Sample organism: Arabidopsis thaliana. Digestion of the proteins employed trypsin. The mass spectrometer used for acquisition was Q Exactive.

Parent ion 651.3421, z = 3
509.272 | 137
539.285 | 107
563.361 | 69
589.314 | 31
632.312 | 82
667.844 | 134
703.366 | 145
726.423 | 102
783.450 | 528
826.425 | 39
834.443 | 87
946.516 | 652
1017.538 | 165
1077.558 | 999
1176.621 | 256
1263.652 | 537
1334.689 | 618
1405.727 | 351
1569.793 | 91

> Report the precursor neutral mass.
In daltons, 1951.004, from (m/z − 1.00728) × 3.

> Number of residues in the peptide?
17 residues long.

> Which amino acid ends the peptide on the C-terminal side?
The residue is arginine (R).

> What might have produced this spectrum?
VGQVYAASVMYGYFLKR
Certainty: 99%

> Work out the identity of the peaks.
[(563.361, "y4"), (726.423, "y5 +Y"), (783.450, "y6 +G"), (946.516, "y7 +Y"), (1077.558, "y8 +M"), (539.285, "y8++"), (1176.621, "y9 +V"), (1263.652, "y10 +S"), (1334.689, "y11 +A"), (667.844, "y11++"), (1405.727, "y12 +A"), (703.366, "y12++"), (834.443, "y14++ +VY")]

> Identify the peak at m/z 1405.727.
The peak at m/z 1405.727 comes from y12, that is, the last 12 residues (AASVMYGYFLKR), charge 1+.

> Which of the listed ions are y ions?
y4, y5, y6, y7, y8, y9, y10, y11, y12 and y14.